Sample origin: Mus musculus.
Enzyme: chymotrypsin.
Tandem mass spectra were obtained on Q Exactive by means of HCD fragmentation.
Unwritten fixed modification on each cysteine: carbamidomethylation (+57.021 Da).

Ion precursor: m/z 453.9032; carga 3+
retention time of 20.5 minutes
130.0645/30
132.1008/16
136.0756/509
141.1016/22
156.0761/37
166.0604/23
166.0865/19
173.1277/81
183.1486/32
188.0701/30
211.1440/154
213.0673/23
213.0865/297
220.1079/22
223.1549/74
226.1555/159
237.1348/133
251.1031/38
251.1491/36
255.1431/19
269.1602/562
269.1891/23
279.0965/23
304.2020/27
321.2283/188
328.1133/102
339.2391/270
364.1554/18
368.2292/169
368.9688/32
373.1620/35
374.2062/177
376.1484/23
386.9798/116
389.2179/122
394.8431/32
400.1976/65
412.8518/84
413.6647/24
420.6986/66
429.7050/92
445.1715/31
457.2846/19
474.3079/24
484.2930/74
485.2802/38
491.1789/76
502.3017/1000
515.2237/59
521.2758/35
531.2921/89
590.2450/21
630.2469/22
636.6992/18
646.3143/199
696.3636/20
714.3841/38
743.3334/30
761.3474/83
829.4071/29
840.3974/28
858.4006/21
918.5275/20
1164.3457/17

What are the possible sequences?
KPLYPDDYVHI
ID confidence: 99%

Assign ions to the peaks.
132.10 [y(1)], 269.16 [y(2)], 368.23 [y(3)], 531.29 [y(4)], 646.31 [y(5)], 761.35 [y(6)], 858.40 [y(7)], 429.71 [y(7)++], 226.16 [b(2)], 339.24 [b(3)], 502.30 [b(4)], 714.38 [b(6)], 829.41 [b(7)], 251.15 [y(2)-H2O], 743.33 [y(6)-H2O], 840.40 [y(7)-H2O], 420.70 [y(7)-H2O++], 321.23 [b(3)-H2O], 484.29 [b(4)-H2O], 485.28 [b(4)-NH3], 696.36 [b(6)-H2O], 474.31 [a(4)], 183.15 [int PL-CO], 211.14 [int PL], 213.09 [int PD], 237.13 [int VH], 251.10 [int DY-CO], 279.10 [int DY], 328.11 [int PDD], 374.21 [int PLY], 376.15 [int YPD], 400.20 [int YVH], 491.18 [int YPDD], 515.22 [int DYVH], 590.25 [int PDDYV], 136.08 [immonium Y]